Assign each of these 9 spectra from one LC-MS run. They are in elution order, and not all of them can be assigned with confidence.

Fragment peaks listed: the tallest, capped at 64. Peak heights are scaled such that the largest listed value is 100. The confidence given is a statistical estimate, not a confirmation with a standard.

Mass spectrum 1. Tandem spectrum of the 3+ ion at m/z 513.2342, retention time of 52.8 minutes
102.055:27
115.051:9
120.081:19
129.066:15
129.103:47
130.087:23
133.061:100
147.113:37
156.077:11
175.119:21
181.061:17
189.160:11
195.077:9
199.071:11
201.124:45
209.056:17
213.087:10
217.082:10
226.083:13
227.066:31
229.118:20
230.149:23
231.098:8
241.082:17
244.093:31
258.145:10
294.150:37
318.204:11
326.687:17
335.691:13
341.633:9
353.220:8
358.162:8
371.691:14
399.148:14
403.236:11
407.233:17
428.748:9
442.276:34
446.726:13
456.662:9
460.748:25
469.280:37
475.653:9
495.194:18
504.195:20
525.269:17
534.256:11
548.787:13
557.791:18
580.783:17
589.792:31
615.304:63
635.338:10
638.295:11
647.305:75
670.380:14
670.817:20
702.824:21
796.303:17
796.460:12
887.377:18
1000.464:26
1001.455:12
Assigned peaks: 102.06 (imm. E), 129.10 (y1-H2O), 130.09 (y1-NH3), 147.11 (y1), 226.08 (b2-H2O), 227.07 (b2-NH3), 230.15 (y2-CH4SO), 244.09 (b2), 294.15 (y2), 403.24 (y6++), 407.23 (y3), 428.75 (y7-CH4SO++), 460.75 (y7++), 525.27 (y8++), 557.79 (y9-CH4SO++), 580.78 (y9-H2O++), 589.79 (y9++), 615.30 (y10-CH4SO++), 638.30 (y10-H2O++), 647.31 (y10++), 702.82 (y11-NH3++)
Best match: DQDEEDRELIM[Oxidation]K isolated at M+1, 99%
Formula: C61H101N17O27S | Explained intensity: 44%

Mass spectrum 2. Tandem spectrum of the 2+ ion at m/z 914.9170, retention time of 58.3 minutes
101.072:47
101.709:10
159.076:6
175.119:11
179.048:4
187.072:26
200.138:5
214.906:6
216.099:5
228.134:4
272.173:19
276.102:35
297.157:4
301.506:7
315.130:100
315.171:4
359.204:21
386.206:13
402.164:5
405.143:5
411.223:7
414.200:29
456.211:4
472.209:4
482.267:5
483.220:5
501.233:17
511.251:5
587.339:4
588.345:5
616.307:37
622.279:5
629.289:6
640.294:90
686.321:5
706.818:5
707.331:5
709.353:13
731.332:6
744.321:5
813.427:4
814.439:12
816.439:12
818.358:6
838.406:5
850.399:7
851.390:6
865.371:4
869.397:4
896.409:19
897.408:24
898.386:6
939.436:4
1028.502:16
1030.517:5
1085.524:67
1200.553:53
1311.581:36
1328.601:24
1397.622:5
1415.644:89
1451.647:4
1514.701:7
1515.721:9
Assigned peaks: 101.07 (imm. Q), 159.08 (a2), 175.12 (y1), 187.07 (b2), 200.14 (internal QV-CO), 216.10 (internal SQ), 228.13 (internal QV), 272.17 (y2), 315.13 (b3), 359.20 (y3), 386.21 (a4), 414.20 (b4), 483.22 (b5-H2O), 501.23 (b5), 616.31 (y5), 629.29 (b6), 731.33 (y6), 744.32 (b7), 818.36 (y7), 896.41 (b9-H2O), 898.39 (y8-NH3), 1028.50 (y9), 1085.52 (y10), 1200.55 (y11), 1311.58 (y12-NH3), 1328.60 (y12), 1397.62 (y13-H2O), 1415.64 (y13), 1514.70 (y14)
Best match: GEQVSQN[Deamidated]GLPSDQESPR, 99%
Formula: C73H117N23O32 | Explained intensity: 67% | From protein: Spectrin beta chain (SPTBN1, A0A1D5PJY1)

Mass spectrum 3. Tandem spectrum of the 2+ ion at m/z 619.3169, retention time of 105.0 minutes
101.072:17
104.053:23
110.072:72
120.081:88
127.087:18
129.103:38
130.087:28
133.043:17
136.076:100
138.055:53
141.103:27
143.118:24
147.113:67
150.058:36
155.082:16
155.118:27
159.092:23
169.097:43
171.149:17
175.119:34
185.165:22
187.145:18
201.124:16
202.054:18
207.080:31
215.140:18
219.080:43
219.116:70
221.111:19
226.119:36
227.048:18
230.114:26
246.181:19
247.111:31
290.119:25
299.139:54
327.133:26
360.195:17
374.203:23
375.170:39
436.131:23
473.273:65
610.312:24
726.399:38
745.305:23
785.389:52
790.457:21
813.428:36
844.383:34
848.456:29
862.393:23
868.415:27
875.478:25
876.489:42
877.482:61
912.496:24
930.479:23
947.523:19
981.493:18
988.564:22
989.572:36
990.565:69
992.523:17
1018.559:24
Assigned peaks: 101.07 (imm. Q), 104.05 (imm. M), 120.08 (imm. F), 129.10 (y1-H2O), 130.09 (y1-NH3), 147.11 (y1), 155.08 (b2-CH4SO), 219.08 (b2), 226.12 (b3-CH4SO), 290.12 (b3), 473.27 (y4), 610.31 (precursor-NH3++), 848.46 (y7), 947.52 (y8), 1018.56 (y9)
Best match: AM[Oxidation]AVDLFPQTK isolated at M+1, 99%
Formula: C55H89N13O17S | Explained intensity: 26% | From protein: tRNA (uracil(54)-C(5))-methyltransferase (TRMT2A, A0A8V0ZM48)

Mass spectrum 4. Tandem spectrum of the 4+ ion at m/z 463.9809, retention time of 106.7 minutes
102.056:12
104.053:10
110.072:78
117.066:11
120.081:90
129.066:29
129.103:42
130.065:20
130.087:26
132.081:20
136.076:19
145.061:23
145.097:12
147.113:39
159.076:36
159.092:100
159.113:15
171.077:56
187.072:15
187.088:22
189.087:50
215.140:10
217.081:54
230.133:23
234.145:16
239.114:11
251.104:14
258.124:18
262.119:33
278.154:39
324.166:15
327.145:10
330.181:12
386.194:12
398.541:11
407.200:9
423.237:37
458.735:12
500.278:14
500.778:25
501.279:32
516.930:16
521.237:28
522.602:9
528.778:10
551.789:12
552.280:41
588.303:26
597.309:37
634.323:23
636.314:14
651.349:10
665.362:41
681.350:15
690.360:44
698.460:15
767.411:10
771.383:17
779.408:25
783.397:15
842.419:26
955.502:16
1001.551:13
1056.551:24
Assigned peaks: 104.05 (imm. M), 110.07 (imm. H), 129.10 (y1-H2O), 130.09 (y1-NH3), 147.11 (y1), 159.08 (internal DA-CO), 159.09 (imm. W), 187.07 (internal DA), 189.09 (a2), 215.14 (internal TI), 217.08 (b2), 239.11 (internal HT), 258.12 (internal AW), 278.15 (y2), 324.17 (internal SVH), 386.19 (y6++), 398.54 (y10+++), 407.20 (b11+++), 423.24 (internal HTIA), 522.60 (y13+++), 528.78 (y9++), 588.30 (y10-H2O++), 597.31 (y10++), 634.32 (y5), 681.35 (y12-H2O++), 690.36 (y12++), 771.38 (y6), 783.40 (y13++), 842.42 (y7), 955.50 (y8), 1056.55 (y9)
Best match: TDAWSVHTIAHVNE[Methyl]MK, 45%

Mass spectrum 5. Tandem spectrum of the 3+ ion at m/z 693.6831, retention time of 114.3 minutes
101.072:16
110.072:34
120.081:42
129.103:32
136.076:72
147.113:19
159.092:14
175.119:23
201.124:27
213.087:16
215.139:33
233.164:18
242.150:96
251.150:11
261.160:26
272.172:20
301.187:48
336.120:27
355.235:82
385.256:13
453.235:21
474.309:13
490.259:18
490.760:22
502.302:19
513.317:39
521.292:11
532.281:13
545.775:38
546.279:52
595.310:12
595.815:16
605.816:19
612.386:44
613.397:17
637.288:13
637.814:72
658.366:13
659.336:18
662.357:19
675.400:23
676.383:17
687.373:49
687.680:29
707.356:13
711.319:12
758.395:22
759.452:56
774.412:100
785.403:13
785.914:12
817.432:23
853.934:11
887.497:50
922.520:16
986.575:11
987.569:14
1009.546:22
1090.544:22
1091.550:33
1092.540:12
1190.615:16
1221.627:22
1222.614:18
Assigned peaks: 101.07 (imm. Q), 110.07 (imm. H), 120.08 (imm. F), 136.08 (imm. Y), 175.12 (y1), 215.14 (a2), 272.17 (y2), 385.26 (y3), 513.32 (y4), 612.39 (y5), 687.68 (precursor-NH3+++), 759.45 (y6), 785.40 (y13++), 853.93 (y14++), 922.52 (y7), 1009.55 (y8), 1221.63 (y10)
Best match: ELEHYGKPDSYFVQLPR isolated at M+1, 99%
Formula: C96H140N24O28 | Explained intensity: 28% | From protein: Kynurenine--oxoglutarate transaminase 1 (KYAT1, A0A8V1AH66)

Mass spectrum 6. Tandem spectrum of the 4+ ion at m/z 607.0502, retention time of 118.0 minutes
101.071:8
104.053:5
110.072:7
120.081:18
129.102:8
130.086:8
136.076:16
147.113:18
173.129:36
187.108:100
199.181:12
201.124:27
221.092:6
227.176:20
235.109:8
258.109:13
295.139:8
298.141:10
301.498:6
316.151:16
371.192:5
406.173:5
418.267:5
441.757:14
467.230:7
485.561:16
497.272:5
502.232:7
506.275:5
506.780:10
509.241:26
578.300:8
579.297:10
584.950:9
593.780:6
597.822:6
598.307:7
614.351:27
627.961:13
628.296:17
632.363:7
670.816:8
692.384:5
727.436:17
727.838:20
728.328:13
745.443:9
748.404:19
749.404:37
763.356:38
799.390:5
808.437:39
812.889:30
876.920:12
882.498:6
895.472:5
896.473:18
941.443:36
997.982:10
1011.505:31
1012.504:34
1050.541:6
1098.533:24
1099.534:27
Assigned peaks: 101.07 (imm. Q), 104.05 (imm. M), 110.07 (imm. H), 120.08 (imm. F), 187.11 (y2), 371.19 (internal QEI), 485.56 (b15+++), 502.23 (internal QEIM), 509.24 (b16+++), 584.95 (b18+++), 593.78 (b12++), 627.96 (b19+++), 628.30 (b19+++ iso1), 670.82 (b14++), 727.84 (b15++), 763.36 (b16++), 812.89 (b17++), 876.92 (b18++), 941.44 (b19++), 997.98 (b20++)
Best match: GRPAPGFHHGDGPGNAVQEIMIPA, 90%
Formula: C106H161N33O31S | Explained intensity: 39%

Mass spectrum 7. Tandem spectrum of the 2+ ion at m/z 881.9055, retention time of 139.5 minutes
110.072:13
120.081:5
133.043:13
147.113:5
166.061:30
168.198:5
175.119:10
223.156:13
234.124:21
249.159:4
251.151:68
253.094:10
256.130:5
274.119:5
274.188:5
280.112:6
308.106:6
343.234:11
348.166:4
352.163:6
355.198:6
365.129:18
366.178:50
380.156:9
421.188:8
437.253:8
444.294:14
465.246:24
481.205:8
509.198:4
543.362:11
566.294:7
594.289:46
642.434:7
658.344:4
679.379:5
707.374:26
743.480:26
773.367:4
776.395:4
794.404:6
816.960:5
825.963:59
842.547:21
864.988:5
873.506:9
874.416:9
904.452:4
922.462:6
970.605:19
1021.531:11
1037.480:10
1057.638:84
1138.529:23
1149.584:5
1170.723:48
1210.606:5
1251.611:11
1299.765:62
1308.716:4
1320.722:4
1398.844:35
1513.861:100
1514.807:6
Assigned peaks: 120.08 (imm. F), 133.04 (imm. C(cam)), 147.11 (y1), 343.23 (y3), 365.13 (b3), 658.34 (y5), 773.37 (y6), 874.42 (y7), 1037.48 (y8), 1138.53 (y9), 1251.61 (y10)
Best match: GFC[Carbamidomethyl]FITYTDEE[Carbamidomethyl]PVK, 20%; GFC[Carbamidomethyl]FITYTDE[Carbamidomethyl]EPVK, 20%

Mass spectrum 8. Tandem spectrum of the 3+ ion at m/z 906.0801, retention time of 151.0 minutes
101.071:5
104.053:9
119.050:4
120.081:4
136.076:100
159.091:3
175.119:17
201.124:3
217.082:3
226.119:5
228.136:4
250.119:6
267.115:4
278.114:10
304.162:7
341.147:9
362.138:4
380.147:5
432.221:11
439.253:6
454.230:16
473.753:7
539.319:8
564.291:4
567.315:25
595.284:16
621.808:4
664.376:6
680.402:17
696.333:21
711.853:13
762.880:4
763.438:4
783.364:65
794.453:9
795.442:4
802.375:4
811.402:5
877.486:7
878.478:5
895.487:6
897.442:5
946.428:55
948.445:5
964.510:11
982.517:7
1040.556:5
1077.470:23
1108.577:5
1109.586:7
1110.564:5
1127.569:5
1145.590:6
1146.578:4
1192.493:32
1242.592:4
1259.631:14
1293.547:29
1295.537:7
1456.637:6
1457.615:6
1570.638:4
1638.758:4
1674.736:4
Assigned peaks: 101.07 (imm. Q), 104.05 (imm. M), 136.08 (imm. Y), 175.12 (y1), 217.08 (internal TD), 226.12 (internal PQ), 228.14 (internal IN), 250.12 (internal YN-CO), 278.11 (internal YN), 304.16 (y2), 341.15 (internal PQD), 362.14 (internal YTD-H2O), 380.15 (internal YTD), 432.22 (y3), 454.23 (b4), 539.32 (a5), 567.32 (b5), 595.28 (y4), 680.40 (b6), 696.33 (y5), 783.36 (y6), 877.49 (b8-H2O), 895.49 (b8), 946.43 (y7), 964.51 (b9-H2O), 982.52 (b9), 1077.47 (y8), 1127.57 (b10-H2O), 1145.59 (b10), 1192.49 (y9), 1242.59 (b11-NH3), 1259.63 (b11), 1293.55 (y10), 1570.64 (y12), 1638.76 (b14)
Best match: LPQDIINTSYNYTDMYSTYQER isolated at M+1, 98%
Formula: C119H175N29O42S | Explained intensity: 79%

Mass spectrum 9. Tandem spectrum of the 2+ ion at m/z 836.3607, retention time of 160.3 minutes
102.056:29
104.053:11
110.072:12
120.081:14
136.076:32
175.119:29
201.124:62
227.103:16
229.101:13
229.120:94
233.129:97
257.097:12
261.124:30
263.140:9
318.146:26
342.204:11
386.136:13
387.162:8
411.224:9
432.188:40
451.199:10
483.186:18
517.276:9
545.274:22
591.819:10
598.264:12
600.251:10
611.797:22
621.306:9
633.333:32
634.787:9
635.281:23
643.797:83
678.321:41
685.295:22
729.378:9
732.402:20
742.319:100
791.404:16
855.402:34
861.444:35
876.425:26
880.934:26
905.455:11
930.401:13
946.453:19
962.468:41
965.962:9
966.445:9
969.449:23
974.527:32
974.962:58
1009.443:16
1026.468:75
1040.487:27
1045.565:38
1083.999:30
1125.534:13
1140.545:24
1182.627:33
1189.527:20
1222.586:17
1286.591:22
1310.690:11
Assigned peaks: 102.06 (imm. E), 104.05 (imm. M), 120.08 (imm. F), 136.08 (imm. Y), 175.12 (y1), 229.10 (a2), 257.10 (b2), 318.15 (internal PYG), 386.14 (b3), 432.19 (internal PYGN), 451.20 (y3), 483.19 (b4), 545.27 (internal PYGNL), 598.26 (y4), 611.80 (y11-CH4SO++), 634.79 (y11-H2O++), 635.28 (y11-NH3++), 643.80 (y11++), 678.32 (y6-CH4SO), 685.30 (y5), 742.32 (y6), 791.40 (y7-CH4SO), 855.40 (y7), 930.40 (b8), 962.47 (y9-CH4SO), 969.45 (y8), 1009.44 (y9-NH3), 1026.47 (y9), 1125.53 (y10-CH4SO), 1189.53 (y10), 1222.59 (y11-CH4SO), 1286.59 (y11)
Best match: C[Pyro-carbamidomethyl]LEPYGNLGSFM[Oxidation]ER, 75%

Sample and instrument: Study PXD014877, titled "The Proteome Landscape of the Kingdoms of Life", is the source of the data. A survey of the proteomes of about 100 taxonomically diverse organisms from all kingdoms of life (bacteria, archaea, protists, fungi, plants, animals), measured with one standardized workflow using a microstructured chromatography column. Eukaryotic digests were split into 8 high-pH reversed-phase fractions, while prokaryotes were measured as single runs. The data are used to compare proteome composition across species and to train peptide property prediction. The sample: organism: Gallus gallus; fraction: high-pH fraction 7. Digestion was done with trypsin. The peptide ions were fragmented by HCD; the mass spectrometer was Q Exactive.